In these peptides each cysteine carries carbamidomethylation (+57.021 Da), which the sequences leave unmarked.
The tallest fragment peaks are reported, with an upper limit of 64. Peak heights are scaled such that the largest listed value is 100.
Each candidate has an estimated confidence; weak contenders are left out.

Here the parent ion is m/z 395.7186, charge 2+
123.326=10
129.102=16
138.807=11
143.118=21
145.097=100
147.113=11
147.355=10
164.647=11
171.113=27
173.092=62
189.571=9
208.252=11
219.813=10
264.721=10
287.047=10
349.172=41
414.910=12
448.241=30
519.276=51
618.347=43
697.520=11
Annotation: 147.113 is y1+ | 349.172 is y3+ | 448.241 is y4+ | 519.276 is y5+ | 618.347 is y6+ | 173.092 is b2+ | 129.102 is y1-H2O+ | 145.097 is a2+ | 143.118 is internal AV-CO | 171.113 is internal AV
Shortlist: {"TAVAVSDK": "99%"}
Calculated monoisotopic mass: 789.4232 Da
Error: -0.7 ppm
Share of listed intensity explained: 78%
Backbone bonds with an ion: 5 of 7
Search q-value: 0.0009
From protein: Histone-lysine N-methyltransferase ash1 (LOC113503482, A0A7E5WKR1)
Species: Trichoplusia ni
Neutral mass: 789.423 Da

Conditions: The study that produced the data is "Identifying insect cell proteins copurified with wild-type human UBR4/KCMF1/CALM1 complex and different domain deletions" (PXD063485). Sample species: Trichoplusia ni. Conditions of this sample: strain: High Five cells; material: purified recombinant human UBR4/KCMF1/CALM1 complex with copurified insect proteins; extract: HisTrap affinity and size-exclusion purification. The digestion used trypsin. The instrument in this experiment was Orbitrap Exploris 480; ions were fragmented by HCD.